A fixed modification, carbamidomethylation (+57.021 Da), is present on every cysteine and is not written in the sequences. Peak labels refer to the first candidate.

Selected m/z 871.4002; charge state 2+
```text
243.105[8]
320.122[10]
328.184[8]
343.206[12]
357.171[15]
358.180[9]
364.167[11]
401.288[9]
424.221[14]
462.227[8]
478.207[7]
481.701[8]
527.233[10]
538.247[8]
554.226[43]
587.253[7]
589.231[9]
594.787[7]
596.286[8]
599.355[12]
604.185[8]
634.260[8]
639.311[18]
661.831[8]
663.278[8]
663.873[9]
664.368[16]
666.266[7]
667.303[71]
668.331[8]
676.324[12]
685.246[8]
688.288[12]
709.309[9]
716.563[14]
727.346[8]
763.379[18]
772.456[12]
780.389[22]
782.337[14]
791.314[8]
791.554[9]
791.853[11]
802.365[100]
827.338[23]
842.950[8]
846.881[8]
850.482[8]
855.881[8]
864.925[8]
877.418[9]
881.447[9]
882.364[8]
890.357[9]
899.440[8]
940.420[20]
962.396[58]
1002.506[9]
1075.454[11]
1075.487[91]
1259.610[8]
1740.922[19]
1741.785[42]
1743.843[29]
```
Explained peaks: 320.122 = int GDF, 343.206 = y3-H2O+, 424.221 = int FYI, 481.701 = y8++, 538.247 = y9++, 554.226 = b5+, 594.787 = y10++, 639.311 = a6+, 667.303 = b6+, 676.324 = y11++, 688.288 = y6-NH3+, 780.389 = b7+, 802.365 = y7+, 940.420 = b8+, 962.396 = y8+, 1075.487 = y9+, 1741.785 = prec+
Putative peptide: AGDFYILCPDNDVSR (0.80)
Observed mass: 1740.786 Da

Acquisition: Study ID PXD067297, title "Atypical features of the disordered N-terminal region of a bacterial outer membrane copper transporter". Sample origin: Caulobacter vibrioides NA1000. Sample conditions: strain: NA1000; medium: PYE. Proteins were proteolysed with trypsin. The mass spectrometer used for acquisition was timsTOF Pro.